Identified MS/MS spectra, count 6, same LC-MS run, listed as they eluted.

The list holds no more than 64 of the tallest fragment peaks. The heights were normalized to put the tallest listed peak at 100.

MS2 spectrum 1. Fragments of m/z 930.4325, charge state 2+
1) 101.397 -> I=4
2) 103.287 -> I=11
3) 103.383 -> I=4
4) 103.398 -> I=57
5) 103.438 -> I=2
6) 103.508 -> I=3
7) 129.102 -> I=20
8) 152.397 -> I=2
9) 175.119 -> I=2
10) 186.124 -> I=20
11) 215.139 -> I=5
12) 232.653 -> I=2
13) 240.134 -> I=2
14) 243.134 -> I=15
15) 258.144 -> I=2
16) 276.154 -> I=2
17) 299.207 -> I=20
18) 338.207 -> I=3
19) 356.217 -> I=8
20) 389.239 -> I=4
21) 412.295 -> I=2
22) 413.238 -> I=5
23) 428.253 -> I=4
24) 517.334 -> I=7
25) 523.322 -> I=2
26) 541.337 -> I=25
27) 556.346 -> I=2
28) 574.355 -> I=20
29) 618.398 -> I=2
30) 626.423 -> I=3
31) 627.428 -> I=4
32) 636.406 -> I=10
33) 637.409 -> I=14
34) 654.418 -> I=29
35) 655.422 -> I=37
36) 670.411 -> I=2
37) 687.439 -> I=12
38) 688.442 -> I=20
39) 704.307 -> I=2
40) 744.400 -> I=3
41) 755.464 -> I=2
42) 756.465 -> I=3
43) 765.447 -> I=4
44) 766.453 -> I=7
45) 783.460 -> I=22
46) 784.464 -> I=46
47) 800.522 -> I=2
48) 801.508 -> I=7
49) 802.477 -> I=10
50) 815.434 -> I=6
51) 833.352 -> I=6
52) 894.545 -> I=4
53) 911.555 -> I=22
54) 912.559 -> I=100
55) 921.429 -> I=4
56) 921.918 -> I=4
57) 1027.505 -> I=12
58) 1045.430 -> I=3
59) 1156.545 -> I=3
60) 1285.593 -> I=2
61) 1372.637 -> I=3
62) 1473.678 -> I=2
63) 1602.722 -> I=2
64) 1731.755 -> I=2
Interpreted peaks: 175.119 [y1 +R], 744.400 [y6], 815.434 [y7 +A], 1027.505 [y9 +PD], 1156.545 [y10 +E], 1285.593 [y11 +E], 1372.637 [y12 +S], 1473.678 [y13 +T], 1602.722 [y14 +E], 1731.755 [y15 +E], 258.144 [b2 +KE], 704.307 [b6], 833.352 [b7 +E], 1045.430 [b9 +PD], 240.134 [b2-H2O], 921.429 [parent-H2O++], 921.918 [parent-NH3++]
Top hit: KEETSEEPDAPIETER (good, 90%)
Elemental formula: C76H122N20O34
Order not shown by the fragments: P8-D9, P11-E15

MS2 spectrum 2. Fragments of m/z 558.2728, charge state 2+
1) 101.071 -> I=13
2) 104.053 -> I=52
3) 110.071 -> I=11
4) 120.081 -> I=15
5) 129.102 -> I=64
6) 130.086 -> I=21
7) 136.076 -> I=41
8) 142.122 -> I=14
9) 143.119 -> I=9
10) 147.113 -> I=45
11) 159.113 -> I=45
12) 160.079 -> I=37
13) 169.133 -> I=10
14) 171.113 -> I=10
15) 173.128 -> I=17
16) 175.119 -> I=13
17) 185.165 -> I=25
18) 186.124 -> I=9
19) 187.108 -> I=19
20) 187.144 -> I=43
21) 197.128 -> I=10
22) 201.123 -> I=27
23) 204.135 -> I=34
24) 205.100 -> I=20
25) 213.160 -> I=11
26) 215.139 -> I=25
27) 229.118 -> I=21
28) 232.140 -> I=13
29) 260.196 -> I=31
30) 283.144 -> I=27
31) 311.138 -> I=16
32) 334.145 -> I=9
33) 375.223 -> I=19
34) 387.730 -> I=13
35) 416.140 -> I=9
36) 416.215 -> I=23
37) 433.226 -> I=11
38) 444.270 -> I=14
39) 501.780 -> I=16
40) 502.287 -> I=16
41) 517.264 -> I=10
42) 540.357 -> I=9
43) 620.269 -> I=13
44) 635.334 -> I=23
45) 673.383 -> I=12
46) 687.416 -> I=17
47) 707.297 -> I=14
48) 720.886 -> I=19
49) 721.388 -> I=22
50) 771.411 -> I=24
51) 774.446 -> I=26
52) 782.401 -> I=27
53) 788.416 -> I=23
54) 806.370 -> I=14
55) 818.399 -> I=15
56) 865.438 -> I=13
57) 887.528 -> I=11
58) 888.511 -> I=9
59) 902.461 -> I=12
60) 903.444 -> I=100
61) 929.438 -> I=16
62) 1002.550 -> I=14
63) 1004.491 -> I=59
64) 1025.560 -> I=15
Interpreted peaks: 147.113 [y1 +K], 635.334 [y7], 782.401 [y8 +F], 929.438 [y9 +M[+15.9949]], 187.108 [b2 +SV], 334.145 [b3 +M[+15.9949]], 129.102 [y1-H2O], 130.086 [y1-NH3], 865.438 [y9-CH4SO], 818.399 [b9-CH4SO], 159.113 [a2], 104.053 [imm M], 120.081 [imm F]
Top hit: SVM[+15.9949]FGSLSGSK (good, 90%)
Elemental formula: C47H78N12O17S
Order not shown by the fragments: S1-V2, G5-S10

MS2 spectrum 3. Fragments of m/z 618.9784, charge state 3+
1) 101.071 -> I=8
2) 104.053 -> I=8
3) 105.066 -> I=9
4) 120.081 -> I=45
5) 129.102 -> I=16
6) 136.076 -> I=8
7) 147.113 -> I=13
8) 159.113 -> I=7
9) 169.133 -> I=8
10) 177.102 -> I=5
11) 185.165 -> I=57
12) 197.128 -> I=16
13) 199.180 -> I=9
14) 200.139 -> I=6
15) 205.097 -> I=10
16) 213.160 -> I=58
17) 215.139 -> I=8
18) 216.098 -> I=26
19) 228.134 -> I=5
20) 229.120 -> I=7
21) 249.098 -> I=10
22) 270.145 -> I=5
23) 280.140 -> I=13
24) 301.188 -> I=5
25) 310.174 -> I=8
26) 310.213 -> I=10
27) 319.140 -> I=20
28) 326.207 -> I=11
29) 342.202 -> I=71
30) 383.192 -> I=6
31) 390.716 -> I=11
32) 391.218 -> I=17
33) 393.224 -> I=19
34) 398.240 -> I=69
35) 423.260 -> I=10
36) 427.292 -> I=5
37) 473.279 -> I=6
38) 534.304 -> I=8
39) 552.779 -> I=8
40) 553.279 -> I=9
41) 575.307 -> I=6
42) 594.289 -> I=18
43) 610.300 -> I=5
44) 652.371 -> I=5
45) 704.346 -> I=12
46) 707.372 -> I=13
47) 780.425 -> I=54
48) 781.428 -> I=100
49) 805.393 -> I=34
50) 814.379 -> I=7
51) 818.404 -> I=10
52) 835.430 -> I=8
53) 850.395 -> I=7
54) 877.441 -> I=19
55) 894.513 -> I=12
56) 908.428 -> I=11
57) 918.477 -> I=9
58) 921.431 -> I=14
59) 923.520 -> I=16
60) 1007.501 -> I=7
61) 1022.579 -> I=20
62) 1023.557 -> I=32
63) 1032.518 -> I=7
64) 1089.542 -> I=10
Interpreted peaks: 147.113 [y1 +K], 594.289 [y5], 707.372 [y6 +L], 835.430 [y7 +Q], 280.140 [b5++], 850.395 [b8 +GYA], 921.431 [b9 +A], 129.102 [y1-H2O], 818.404 [y7-NH3], 159.113 [a2], 101.071 [imm Q], 120.081 [imm F], 136.076 [imm Y]
Top hit: SVEKDGYAAVQLGFQDK (good, 90%)
Elemental formula: C82H127N21O28
Protein's organism: Bacteroides intestinalis
Order not shown by the fragments: S1-D5, G6-A8, G13-D16
Another precursor seems to contribute: FGNLTELDAEK/2 at m/z 618.81, with 205.097 [b2], 319.140 [b3], 575.307 [y5], 704.346 [y6], 805.393 [y7], 918.477 [y8], 1032.518 [y9], 1089.542 [y10]

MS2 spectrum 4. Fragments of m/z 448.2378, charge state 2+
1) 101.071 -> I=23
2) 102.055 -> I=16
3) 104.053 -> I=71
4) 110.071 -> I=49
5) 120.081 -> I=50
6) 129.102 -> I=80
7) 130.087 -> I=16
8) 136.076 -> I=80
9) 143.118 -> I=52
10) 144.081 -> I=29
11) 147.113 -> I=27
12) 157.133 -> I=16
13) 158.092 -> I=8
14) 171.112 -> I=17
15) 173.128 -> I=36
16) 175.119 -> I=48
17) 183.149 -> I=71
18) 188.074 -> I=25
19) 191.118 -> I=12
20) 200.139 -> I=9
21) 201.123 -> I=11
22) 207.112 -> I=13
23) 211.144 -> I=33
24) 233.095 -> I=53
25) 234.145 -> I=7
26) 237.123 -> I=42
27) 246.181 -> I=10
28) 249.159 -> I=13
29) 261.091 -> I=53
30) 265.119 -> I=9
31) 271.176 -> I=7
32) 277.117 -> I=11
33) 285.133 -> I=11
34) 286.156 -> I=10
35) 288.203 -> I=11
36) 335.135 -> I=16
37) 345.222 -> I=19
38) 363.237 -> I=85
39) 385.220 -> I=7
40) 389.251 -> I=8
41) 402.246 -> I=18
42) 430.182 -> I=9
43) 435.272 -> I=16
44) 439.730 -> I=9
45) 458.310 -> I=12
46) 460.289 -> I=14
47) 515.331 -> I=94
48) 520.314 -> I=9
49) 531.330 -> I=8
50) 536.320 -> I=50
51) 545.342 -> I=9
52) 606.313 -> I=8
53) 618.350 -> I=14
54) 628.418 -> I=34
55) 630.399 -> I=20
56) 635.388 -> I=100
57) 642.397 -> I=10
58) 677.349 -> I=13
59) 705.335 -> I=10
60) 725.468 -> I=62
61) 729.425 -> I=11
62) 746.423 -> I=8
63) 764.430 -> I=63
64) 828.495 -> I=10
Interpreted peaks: 175.119 [y1 +R], 288.203 [y2 +I], 435.272 [y3 +F], 536.320 [y4 +T], 635.388 [y5 +V], 764.430 [y6 +E], 261.091 [b2 +ME], 158.092 [y1-NH3], 271.176 [y2-NH3], 746.423 [y6-H2O], 233.095 [a2], 439.730 [parent-NH3++], 102.055 [imm E], 104.053 [imm M], 120.081 [imm F]
Top hit: MEVTFIR (firm, 99%)
Elemental formula: C40H66N10O11S
Order not shown by the fragments: none

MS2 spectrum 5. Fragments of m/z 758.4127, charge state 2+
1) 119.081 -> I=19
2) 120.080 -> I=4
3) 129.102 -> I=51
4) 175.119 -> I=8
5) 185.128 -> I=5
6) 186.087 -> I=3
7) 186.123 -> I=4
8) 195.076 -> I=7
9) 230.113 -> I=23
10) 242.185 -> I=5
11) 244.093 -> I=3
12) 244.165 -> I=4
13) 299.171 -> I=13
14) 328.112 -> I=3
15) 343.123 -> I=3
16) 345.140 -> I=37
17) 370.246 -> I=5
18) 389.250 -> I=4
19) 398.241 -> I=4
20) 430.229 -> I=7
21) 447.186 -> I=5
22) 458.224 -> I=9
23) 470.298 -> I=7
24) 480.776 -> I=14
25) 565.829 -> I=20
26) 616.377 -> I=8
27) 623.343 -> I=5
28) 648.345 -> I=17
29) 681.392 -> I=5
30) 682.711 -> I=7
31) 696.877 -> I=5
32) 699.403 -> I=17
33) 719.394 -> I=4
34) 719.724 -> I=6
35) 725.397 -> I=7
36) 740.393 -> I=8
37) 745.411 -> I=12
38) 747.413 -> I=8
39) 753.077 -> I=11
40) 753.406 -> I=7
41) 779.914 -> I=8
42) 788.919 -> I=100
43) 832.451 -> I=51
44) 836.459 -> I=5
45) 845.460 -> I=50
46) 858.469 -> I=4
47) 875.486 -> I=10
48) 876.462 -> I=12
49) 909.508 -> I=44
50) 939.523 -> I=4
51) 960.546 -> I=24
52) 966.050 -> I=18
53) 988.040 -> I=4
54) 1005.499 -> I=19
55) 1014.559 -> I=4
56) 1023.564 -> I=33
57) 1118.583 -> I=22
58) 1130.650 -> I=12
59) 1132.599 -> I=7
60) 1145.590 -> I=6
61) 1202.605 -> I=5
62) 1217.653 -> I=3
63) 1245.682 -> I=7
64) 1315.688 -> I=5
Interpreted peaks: 175.119 [y1 +R], 648.345 [y5], 747.413 [y6 +V], 876.462 [y7 +E], 1005.499 [y8 +E], 1118.583 [y9 +L], 1217.653 [y10 +V], 185.128 [b2 +IA], 299.171 [b3 +N], 398.241 [b4 +V], 623.343 [b6-NH3], 370.246 [a4], 120.080 [imm F]
Top hit: IANVLEEVPQTFR (good, 90%)
Elemental formula: C68H110N18O21
Order not shown by the fragments: I1-A2, P9-F12
Another precursor seems to contribute: TQDIKLPSFDGLKSENIITR/3 at m/z 759.08, with 230.113 [b2], 345.140 [b3], 389.250 [y3], 458.224 [b4], 616.377 [y5], 699.403 [b6], 832.451 [y7], 960.546 [y8], 1130.650 [y10], 1145.590 [b10], 1202.605 [b11], 1245.682 [y11], 1315.688 [b12]

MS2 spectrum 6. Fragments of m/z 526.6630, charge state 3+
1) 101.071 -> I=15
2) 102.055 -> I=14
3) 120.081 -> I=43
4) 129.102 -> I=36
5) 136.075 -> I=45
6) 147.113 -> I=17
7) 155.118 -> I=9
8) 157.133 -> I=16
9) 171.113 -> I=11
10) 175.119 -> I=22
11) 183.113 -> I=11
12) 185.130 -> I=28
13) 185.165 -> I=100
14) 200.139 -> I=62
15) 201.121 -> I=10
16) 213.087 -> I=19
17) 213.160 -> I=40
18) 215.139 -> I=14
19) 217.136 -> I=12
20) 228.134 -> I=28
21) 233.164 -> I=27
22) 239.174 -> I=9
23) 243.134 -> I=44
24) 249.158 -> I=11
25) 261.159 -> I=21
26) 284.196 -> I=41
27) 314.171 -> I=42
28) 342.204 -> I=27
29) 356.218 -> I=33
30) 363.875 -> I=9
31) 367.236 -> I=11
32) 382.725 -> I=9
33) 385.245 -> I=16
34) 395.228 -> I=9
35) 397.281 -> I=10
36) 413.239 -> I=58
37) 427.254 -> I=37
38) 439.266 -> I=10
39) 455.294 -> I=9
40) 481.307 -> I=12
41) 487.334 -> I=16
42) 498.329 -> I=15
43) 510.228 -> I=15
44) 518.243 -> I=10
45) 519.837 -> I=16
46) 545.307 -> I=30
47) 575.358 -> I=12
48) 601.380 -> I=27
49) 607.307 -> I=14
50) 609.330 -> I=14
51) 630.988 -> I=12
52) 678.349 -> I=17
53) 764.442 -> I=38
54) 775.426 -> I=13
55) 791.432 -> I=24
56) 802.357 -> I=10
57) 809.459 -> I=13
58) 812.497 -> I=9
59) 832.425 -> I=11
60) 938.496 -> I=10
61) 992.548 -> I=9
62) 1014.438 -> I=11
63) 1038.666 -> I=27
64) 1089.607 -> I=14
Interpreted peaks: 147.113 [y1 +K], 487.334 [y4 +IAR], 1038.666 [y9], 519.837 [y9++], 228.134 [b2 +NI], 129.102 [y1-H2O], 575.358 [y10-NH3++], 395.228 [b4-NH3], 200.139 [a2], 101.071 [imm Q], 102.055 [imm E]
Top hit: NIALQPLEVIIARK (good, 90%)
Elemental formula: C72H128N20O19
Order not shown by the fragments: N1-I2, A3-Q5, P6-I10, I11-R13
Another precursor seems to contribute: VINLDKDSEPDIYNAIKR/4 at m/z 526.53, with 175.119 [y1], 213.160 [b2], 601.380 [y5], 764.442 [y6], 992.548 [y8], 1089.607 [y9]

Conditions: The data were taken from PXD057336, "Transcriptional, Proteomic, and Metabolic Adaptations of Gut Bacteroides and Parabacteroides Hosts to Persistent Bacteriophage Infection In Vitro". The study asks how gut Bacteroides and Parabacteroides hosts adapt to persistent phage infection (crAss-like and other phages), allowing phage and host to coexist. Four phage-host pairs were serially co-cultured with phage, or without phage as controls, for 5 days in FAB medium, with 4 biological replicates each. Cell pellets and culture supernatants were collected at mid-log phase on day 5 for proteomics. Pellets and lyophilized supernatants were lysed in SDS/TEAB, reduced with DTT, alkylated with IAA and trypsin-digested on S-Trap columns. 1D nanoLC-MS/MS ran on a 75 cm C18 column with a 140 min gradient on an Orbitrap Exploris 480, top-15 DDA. Digestion protease: trypsin. Measured on Orbitrap Exploris 480 (HCD).